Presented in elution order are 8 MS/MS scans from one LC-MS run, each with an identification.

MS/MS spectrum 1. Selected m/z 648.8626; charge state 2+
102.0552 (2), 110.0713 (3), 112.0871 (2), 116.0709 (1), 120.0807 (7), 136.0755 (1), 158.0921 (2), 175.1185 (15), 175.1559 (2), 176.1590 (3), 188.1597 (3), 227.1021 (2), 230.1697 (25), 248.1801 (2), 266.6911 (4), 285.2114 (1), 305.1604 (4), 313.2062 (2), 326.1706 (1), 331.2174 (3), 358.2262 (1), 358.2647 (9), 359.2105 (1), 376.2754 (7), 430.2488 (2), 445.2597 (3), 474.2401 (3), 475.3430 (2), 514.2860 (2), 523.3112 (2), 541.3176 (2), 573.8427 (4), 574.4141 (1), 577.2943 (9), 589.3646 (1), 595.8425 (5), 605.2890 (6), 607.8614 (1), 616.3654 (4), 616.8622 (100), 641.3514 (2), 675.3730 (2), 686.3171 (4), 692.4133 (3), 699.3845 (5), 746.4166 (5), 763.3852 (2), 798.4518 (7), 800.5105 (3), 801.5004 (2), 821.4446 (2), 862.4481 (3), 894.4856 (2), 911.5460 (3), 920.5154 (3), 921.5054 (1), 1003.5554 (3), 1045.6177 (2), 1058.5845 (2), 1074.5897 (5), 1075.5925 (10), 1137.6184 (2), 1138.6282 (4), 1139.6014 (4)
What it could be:
#1 [TMT6plex]-M[Oxidation]VESAVIFR: 90%
Peaks accounted for: 616.8622 (p-CH4SO^2) | 230.1697 (whole tag) | 175.1185 (y1) | 798.4518 (b6-CH4SO) | 120.0807 (Imm-F) | 699.3845 (b5-CH4SO) | 305.1604 (y2-NH3) | 920.5154 (y8) | 862.4481 (b6) | 692.4133 (y6) | 158.0921 (y1-NH3) | 821.4446 (y7) | 102.0552 (Imm-E) | 675.3730 (y6-NH3) | 763.3852 (b5) | 541.3176 (b3-CH4SO) | 112.0871 (Imm-R-NH3)

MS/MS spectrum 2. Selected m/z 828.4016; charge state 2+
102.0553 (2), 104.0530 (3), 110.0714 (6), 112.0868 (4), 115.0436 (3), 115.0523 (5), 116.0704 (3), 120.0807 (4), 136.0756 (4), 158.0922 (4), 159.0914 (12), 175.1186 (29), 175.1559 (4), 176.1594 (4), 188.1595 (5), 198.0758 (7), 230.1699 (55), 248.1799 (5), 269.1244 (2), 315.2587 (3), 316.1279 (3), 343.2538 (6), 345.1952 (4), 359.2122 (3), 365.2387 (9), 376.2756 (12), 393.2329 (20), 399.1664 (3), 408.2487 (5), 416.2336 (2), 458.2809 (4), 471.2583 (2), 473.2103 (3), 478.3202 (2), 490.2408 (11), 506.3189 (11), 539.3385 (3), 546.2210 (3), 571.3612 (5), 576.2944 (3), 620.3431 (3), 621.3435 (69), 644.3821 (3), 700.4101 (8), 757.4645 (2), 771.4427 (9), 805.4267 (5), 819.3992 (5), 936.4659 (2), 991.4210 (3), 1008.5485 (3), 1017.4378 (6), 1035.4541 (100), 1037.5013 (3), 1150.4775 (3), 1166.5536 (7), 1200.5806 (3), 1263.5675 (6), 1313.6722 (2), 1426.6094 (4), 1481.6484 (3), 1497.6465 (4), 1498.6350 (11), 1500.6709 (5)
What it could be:
#1 [TMT6plex]-YLDPSMTEWER: 99%
Peaks accounted for: 1035.4541 (y8) | 621.3435 (b3) | 230.1699 (whole tag) | 175.1186 (y1) | 393.2329 (b1) | 159.0914 (Imm-W) | 490.2408 (y3) | 506.3189 (b2) | 365.2387 (a1) | 1166.5536 (b8) | 1263.5675 (y10) | 1017.4378 (y8-H2O) | 805.4267 (b5) | 819.3992 (p-H2O^2) | 136.0756 (Imm-Y) | 112.0868 (Imm-R-NH3) | 158.0922 (y1-NH3) | 546.2210 (TEWE internal) | 1150.4775 (y9) | 1037.5013 (b7) | 316.1279 (EW internal) | 473.2103 (y3-NH3) | 104.0530 (Imm-M) | 102.0553 (Imm-E) | 478.3202 (a2) | 936.4659 (b6)

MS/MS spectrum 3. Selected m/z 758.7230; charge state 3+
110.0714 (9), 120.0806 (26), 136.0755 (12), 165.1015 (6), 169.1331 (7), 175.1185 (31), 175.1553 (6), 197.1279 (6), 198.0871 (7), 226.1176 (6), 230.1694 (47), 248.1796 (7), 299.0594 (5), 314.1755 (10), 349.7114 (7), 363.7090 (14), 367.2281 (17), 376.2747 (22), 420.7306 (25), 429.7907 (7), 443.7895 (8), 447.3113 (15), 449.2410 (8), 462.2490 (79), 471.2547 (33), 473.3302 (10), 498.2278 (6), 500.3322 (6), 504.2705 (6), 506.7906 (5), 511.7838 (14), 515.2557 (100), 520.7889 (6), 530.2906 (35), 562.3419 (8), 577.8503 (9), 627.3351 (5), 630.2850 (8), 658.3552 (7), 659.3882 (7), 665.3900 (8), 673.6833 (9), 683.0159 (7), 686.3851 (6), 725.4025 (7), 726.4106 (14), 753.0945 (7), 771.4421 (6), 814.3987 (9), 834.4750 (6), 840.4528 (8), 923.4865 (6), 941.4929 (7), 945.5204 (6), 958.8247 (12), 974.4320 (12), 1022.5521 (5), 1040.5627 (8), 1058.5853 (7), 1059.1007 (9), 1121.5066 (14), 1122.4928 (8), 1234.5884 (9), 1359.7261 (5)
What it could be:
#1 [TMT6plex]-HYPVNTVIFC[Carbamidomethyl]ALDPQDR: 99%
Peaks accounted for: 515.2557 (y4) | 462.2490 (b6-H2O^2) | 230.1694 (whole tag) | 530.2906 (b2) | 471.2547 (b6^2) | 175.1185 (y1) | 120.0806 (Imm-F) | 420.7306 (b5^2) | 367.2281 (b1) | 1121.5066 (y9) | 511.7838 (b7-H2O^2) | 363.7090 (b4^2) | 726.4106 (b4) | 136.0755 (Imm-Y) | 974.4320 (y8) | 314.1755 (b3^2) | 110.0714 (Imm-H) | 814.3987 (y7) | 1234.5884 (y10) | 840.4528 (b5) | 1040.5627 (b7) | 630.2850 (y5) | 169.1331 (PV-CO internal) | 941.4929 (b6) | 498.2278 (y4-NH3) | 520.7889 (b7^2) | 197.1279 (PV internal) | 923.4865 (b6-H2O) | 226.1176 (PQ internal) | 1022.5521 (b7-H2O)

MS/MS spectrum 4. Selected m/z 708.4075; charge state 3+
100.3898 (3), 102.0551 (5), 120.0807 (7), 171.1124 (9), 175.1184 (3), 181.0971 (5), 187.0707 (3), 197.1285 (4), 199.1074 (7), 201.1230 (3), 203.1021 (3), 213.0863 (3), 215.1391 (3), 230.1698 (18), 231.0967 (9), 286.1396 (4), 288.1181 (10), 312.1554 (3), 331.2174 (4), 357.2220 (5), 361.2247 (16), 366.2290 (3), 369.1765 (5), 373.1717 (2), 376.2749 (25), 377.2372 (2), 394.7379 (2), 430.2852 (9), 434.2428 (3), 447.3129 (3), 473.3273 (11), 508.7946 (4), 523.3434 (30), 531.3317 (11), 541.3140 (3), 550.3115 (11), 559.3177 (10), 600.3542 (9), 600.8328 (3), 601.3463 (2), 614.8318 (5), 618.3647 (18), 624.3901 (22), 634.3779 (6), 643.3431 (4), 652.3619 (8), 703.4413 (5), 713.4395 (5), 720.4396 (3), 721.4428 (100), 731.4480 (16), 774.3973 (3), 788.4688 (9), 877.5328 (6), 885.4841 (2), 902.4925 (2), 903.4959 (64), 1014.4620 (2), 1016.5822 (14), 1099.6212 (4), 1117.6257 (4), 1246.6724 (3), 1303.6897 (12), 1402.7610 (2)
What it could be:
#1 [TMT6plex]-TVTSLGDLTEGVPTFK[TMT6plex]: 99%
Peaks accounted for: 721.4428 (y4) | 903.4959 (b7) | 523.3434 (y2) | 376.2749 (y1) | 624.3901 (y3) | 618.3647 (b4) | 230.1698 (whole tag) | 361.2247 (y4^2) | 731.4480 (b5) | 1016.5822 (b8) | 1303.6897 (b11) | 531.3317 (b3) | 288.1181 (TEG internal) | 600.3542 (b4-H2O) | 231.0967 (TE internal) | 788.4688 (b6) | 430.2852 (b2) | 171.1124 (LG internal) | 120.0807 (Imm-F) | 199.1074 (PT internal) | 877.5328 (y6) | 102.0551 (Imm-E) | 181.0971 (PT-H2O internal) | 713.4395 (b5-H2O) | 197.1285 (VP internal) | 331.2174 (b1) | 1117.6257 (b9) | 1099.6212 (b9-H2O) | 286.1396 (LGD internal) | 201.1230 (VT internal) | 1246.6724 (b10) | 215.1391 (LT internal) | 213.0863 (TE-H2O internal) | 187.0707 (EG internal) | 203.1021 (TE-CO internal) | 885.4841 (b7-H2O) | 1402.7610 (b12) | 373.1717 (SLGD internal)

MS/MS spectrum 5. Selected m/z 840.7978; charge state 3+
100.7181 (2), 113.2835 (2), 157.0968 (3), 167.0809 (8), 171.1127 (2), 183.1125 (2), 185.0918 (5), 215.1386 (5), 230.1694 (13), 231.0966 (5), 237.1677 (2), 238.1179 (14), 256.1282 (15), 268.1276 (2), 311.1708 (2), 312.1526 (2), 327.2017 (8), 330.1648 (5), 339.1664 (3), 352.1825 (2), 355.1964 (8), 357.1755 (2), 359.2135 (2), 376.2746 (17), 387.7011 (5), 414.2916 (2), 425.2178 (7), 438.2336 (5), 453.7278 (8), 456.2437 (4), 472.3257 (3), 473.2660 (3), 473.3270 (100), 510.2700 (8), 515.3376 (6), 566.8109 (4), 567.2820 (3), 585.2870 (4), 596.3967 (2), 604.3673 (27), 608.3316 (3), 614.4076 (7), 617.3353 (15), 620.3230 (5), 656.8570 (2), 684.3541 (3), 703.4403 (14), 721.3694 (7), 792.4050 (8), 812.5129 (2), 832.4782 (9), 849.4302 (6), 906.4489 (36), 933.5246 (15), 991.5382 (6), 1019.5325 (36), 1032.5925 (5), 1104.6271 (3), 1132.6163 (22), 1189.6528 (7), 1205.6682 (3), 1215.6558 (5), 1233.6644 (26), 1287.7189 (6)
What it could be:
#1 [TMT6plex]-ENFTAGGLLTPSAVTEVMPK[TMT6plex]: 99%
Peaks accounted for: 473.3270 (y2) | 906.4489 (b7) | 1019.5325 (b8) | 604.3673 (y3) | 1233.6644 (b10) | 1132.6163 (b9) | 376.2746 (y1) | 933.5246 (y6) | 256.1282 (PSA internal) | 238.1179 (PSA-H2O internal) | 703.4403 (y4) | 230.1694 (whole tag) | 832.4782 (y5) | 167.0809 (PS-H2O internal) | 355.1964 (PSAV internal) | 792.4050 (b5) | 721.3694 (b4) | 1287.7189 (y10) | 991.5382 (a8) | 849.4302 (b6) | 215.1386 (LT internal) | 231.0966 (TE internal) | 1215.6558 (b10-H2O) | 620.3230 (b3) | 1032.5925 (y7) | 185.0918 (PS internal) | 330.1648 (VTE internal) | 585.2870 (PSAVTE internal) | 456.2437 (PSAVT internal) | 1205.6682 (a10) | 157.0968 (PS-CO internal) | 1104.6271 (a9) | 357.1755 (TPSA internal) | 312.1526 (VTE-H2O internal) | 359.2135 (b1) | 237.1677 (y2^2) | 171.1127 (GL internal)

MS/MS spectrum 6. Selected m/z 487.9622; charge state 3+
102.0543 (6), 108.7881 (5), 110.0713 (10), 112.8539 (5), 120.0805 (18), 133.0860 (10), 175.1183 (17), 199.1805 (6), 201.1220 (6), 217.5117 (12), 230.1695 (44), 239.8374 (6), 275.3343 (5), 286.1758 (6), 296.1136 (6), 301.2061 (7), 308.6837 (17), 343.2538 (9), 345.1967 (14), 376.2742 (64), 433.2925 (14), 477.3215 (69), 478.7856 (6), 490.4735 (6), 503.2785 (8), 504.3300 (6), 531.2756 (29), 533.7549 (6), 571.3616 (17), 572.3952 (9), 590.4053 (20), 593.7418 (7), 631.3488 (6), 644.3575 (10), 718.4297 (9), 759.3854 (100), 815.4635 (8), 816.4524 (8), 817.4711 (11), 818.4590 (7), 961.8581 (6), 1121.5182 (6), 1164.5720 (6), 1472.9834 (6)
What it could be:
#1 [TMT6plex]-DWIDILTK[TMT6plex]: 99%
Peaks accounted for: 759.3854 (b4) | 477.3215 (y2) | 376.2742 (y1) | 230.1695 (whole tag) | 531.2756 (b2) | 590.4053 (y3) | 345.1967 (b1) | 644.3575 (b3) | 572.3952 (y3-H2O) | 503.2785 (a2)

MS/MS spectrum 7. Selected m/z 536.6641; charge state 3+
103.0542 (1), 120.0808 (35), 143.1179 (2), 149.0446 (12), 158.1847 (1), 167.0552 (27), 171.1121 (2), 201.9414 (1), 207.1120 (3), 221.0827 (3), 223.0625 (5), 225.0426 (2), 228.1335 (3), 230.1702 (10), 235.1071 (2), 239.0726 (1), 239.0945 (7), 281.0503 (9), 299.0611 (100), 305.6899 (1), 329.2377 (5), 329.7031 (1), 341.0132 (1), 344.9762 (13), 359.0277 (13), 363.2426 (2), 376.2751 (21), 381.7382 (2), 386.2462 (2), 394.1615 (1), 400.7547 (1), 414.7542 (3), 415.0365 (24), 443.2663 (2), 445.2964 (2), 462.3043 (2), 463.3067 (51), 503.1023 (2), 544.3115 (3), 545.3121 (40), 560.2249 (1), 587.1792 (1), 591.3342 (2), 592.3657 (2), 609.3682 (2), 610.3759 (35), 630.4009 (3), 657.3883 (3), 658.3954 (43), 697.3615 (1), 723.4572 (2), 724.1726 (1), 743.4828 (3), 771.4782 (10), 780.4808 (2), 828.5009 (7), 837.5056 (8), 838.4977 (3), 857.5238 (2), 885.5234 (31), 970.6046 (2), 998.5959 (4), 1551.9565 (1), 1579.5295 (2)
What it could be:
#1 [TMT6plex]-VTDLIGGLFSK[TMT6plex]: 99%
Peaks accounted for: 463.3067 (y2) | 658.3954 (b4) | 545.3121 (b3) | 120.0808 (Imm-F) | 610.3759 (y3) | 885.5234 (b7) | 376.2751 (y1) | 230.1702 (whole tag) | 771.4782 (b5) | 837.5056 (y6) | 828.5009 (b6) | 329.2377 (b1) | 228.1335 (IGG internal) | 207.1120 (FS-CO internal) | 743.4828 (a5) | 630.4009 (a4) | 592.3657 (y3-H2O) | 235.1071 (FS internal) | 857.5238 (a7) | 780.4808 (y5) | 723.4572 (y4) | 143.1179 (IG-CO internal) | 171.1121 (IG internal) | 445.2964 (y2-H2O) | 381.7382 (y5-H2O^2) | 305.6899 (y3^2)

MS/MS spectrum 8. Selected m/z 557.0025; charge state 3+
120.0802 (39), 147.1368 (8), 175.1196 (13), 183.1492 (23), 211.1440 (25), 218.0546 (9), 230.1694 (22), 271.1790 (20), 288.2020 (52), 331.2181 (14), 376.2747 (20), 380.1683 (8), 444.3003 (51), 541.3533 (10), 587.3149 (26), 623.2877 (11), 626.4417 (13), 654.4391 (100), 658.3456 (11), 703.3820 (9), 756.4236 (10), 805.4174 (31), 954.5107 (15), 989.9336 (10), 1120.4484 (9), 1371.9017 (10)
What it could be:
#1 [TMT6plex]-TLPLPLFAPSDLR: 99%
Peaks accounted for: 654.4391 (b4) | 288.2020 (y2) | 444.3003 (b2) | 120.0802 (Imm-F) | 805.4174 (y7) | 587.3149 (y5) | 211.1440 (LP internal) | 183.1492 (LP-CO internal) | 230.1694 (whole tag) | 271.1790 (y2-NH3) | 331.2181 (b1) | 626.4417 (a4) | 175.1196 (y1) | 658.3456 (y6) | 541.3533 (b3)

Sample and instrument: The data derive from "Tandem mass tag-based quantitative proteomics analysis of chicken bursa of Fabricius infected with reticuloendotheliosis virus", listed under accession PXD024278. Sample organism: Gallus gallus. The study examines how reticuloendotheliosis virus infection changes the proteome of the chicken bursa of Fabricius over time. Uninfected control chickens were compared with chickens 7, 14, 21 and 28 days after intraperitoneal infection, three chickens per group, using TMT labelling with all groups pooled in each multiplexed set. Bursa ground in liquid nitrogen, TCA/acetone precipitation, SDS lysis, trypsin digestion, TMT labelling and pooling, high-pH reversed-phase fractionation into 6 fractions; nanoLC (EASY-nLC 1000) Q Exactive Plus DDA. Recorded for this sample: strain: specific-pathogen-free chicken; material: bursa of Fabricius; fraction: 5. enzyme=trypsin. Instrument used: Q Exactive Plus. Fragmentation used: HCD.